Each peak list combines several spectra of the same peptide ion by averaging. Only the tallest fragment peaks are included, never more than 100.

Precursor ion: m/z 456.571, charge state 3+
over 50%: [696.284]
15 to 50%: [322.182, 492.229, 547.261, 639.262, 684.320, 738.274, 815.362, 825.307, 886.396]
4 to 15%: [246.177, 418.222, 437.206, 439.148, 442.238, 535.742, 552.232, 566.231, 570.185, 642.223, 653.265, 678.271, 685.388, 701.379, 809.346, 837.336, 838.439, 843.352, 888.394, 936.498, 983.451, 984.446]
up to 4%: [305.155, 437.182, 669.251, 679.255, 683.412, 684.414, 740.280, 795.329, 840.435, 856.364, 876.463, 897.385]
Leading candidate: AIISPAMHEGDVK (0.99)
Modified residues: none
Chemical formula: C59H98N16O19S
Matched intensity: 35%
Residues whose order the peaks leave open: A1-I3, G10-D11, V12-K13
Assigned peaks:
684.320,y6+
492.229,y9++
815.362,y7+
547.261,y5+
886.396,y8+
535.742,y10++
984.446,y9+ iso1
983.451,y9+
246.177,y2+
566.231,int(PAMHE)
418.222,y4+
439.148,int(HEGD)

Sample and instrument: Source organism: Zea mays. Method used for fragmentation: CID.